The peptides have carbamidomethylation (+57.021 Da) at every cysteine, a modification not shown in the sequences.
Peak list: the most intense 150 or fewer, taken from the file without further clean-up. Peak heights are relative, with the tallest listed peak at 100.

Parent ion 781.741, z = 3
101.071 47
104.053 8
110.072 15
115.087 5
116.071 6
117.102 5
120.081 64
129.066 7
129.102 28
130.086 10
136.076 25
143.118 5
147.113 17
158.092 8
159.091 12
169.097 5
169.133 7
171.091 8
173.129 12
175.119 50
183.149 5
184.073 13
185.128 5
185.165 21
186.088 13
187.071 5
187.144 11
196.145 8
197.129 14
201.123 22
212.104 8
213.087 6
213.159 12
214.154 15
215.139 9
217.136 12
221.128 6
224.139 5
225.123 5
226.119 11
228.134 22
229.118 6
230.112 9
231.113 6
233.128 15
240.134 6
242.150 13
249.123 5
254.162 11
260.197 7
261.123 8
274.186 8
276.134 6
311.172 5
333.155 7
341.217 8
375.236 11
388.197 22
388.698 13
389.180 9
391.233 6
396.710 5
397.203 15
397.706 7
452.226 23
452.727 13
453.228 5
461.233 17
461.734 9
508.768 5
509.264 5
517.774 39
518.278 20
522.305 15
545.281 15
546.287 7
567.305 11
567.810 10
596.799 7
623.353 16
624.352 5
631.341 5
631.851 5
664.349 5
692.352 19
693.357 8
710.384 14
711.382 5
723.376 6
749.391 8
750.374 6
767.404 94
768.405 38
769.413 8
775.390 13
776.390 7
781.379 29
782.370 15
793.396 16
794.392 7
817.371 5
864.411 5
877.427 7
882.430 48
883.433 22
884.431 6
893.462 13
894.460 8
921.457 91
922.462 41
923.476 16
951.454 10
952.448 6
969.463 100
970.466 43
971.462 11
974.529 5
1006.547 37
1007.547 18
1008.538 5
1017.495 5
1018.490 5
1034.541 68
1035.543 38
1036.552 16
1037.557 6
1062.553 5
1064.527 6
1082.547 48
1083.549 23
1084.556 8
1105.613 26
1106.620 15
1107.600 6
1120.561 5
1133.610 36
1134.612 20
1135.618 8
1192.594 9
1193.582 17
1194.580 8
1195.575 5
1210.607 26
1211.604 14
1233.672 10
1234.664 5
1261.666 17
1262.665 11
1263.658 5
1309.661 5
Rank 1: RPYQFTQLVQLSDGSTFTVR (99%)
Mods: none; Elemental formula: C105H163N29O32; Explained intensity: 81%; Bond coverage: 17 of 19; Precursor neutral mass: 2342.201 Da
Peak assignments: 101.07 [imm(Q)], 120.08 [imm(F)], 136.08 [imm(Y)], 158.09 [y1-NH3+], 173.13 [internal-LS-CO], 175.12 [y1+], 185.17 [internal-LV-CO], 201.12 [internal-LS], 212.10 [internal-TQ-H2O], 213.16 [internal-LV], 214.15 [internal-QL-CO], 221.13 [internal-FT-CO], 228.13 [internal-VQ], 230.11 [internal-TQ], 231.11 [internal-FT-H2O], 233.13 [internal-PY-CO], 242.15 [internal-QL], 249.12 [internal-FT], 254.16 [b2+], 261.12 [internal-PY], 274.19 [y2+], 276.13 [internal-QF], 341.22 [internal-QLV], 375.24 [y3+], 388.20 [b6-H2O++], 388.70 [b6-H2O++ isotope], 389.18 [internal-PYQ], 397.20 [b6++], 397.71 [b6++ isotope], 452.23 [b7-H2O++], 452.73 [b7-H2O++ isotope], 453.23 [b7-H2O++ 2nd isotope], 461.23 [b7++], 461.73 [b7++ isotope], 508.77 [b8-H2O++], 517.77 [b8++], 518.28 [b8++ isotope], 522.31 [y4+], 545.28 [b4+], 546.29 [b4+ isotope], 567.31 [b9++], 567.81 [b9++ isotope], 596.80 [y11-H2O++], 623.35 [y5+], 624.35 [y5+ isotope], 631.34 [b10++], 692.35 [b5+], 693.36 [b5+ isotope], 710.38 [y6+], 711.38 [y6+ isotope], 749.39 [y7-H2O+], 750.37 [y7-NH3+], 767.40 [y7+], 768.41 [y7+ isotope], 769.41 [y7+ 2nd isotope], 775.39 [b6-H2O+], 776.39 [b6-H2O+ isotope], 793.40 [b6+], 794.39 [b6+ isotope], 864.41 [y8-H2O+], 882.43 [y8+], 883.43 [y8+ isotope], 884.43 [y8+ 2nd isotope], 893.46 [a7+], 894.46 [a7+ isotope], 921.46 [b7+], 922.46 [b7+ isotope], 951.45 [y9-H2O+], 969.46 [y9+], 970.47 [y9+ isotope], 971.46 [y9+ 2nd isotope], 1006.55 [a8+], 1007.55 [a8+ isotope], 1034.54 [b8+], 1035.54 [b8+ isotope], 1036.55 [b8+ 2nd isotope], 1037.56 [b8+ 3rd isotope], 1064.53 [y10-H2O+], 1082.55 [y10+], 1083.55 [y10+ isotope], 1084.56 [y10+ 2nd isotope], 1105.61 [a9+], 1106.62 [a9+ isotope], 1133.61 [b9+], 1134.61 [b9+ isotope], 1135.62 [b9+ 2nd isotope], 1192.59 [y11-H2O+], 1193.58 [y11-NH3+], 1194.58 [y11-NH3+ isotope], 1195.58 [y11-NH3+ 2nd isotope], 1210.61 [y11+], 1211.60 [y11+ isotope], 1233.67 [a10+], 1261.67 [b10+], 1262.67 [b10+ isotope], 1263.66 [b10+ 2nd isotope], 1309.66 [y12+]

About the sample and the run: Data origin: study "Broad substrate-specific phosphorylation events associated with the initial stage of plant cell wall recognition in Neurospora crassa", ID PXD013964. Organism: Neurospora crassa. Sample conditions: strain: FGSC 2489; genotype: wild type; medium: Vogel's salts, pre-grown on 2% sucrose; treatment: glucomannodextrins; dose: 2 mM; time: 2 minute. Digestion of the proteins employed trypsin. The instrument was Q Exactive.